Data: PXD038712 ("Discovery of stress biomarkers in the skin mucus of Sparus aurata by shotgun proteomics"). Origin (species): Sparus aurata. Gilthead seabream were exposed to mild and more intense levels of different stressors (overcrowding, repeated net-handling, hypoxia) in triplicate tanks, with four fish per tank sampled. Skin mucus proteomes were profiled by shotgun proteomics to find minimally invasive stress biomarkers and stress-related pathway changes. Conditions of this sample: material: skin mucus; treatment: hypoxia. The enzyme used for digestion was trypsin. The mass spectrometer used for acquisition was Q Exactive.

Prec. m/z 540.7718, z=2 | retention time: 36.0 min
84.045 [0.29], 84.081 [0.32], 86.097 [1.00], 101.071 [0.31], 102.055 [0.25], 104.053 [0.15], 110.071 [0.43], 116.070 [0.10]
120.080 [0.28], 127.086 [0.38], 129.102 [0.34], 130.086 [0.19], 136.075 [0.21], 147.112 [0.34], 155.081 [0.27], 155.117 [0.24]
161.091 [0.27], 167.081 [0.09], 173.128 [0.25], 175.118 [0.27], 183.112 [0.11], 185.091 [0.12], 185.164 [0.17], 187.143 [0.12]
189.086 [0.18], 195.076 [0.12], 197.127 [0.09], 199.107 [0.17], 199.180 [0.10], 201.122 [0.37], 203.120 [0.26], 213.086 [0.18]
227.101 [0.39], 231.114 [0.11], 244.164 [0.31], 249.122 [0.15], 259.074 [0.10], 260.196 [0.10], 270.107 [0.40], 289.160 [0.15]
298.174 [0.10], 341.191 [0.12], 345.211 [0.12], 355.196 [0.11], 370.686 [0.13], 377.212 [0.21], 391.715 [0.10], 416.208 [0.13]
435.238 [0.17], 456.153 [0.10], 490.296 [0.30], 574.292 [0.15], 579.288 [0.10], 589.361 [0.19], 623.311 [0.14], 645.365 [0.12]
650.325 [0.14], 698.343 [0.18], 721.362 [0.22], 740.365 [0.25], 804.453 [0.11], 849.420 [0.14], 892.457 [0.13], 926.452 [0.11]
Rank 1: GPDLDIEGHK
Posterior probability: 99%
PTMs: none
Elemental formula: C46H73N13O17
Share of listed intensity explained: 35%
Backbone bonds with an ion: 5 of 9
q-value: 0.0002
Protein: AHNAK nucleoprotein (AHNAK, A0A671VWS5)
Precursor neutral mass: 1079.529 Da
Order taken from the database: G1-P2, D5-E7, G8-H9
Peak labels: 84.045 imm E-H2O; 84.081 imm K-NH3; 86.097 imm L/I; 102.055 imm E; 110.071 imm H; 127.086 a2; 129.102 y1-H2O; 130.086 y1-NH3; 147.112 y1; 155.081 b2; 270.107 b3; 341.191 y3; 698.343 y6; 926.452 y8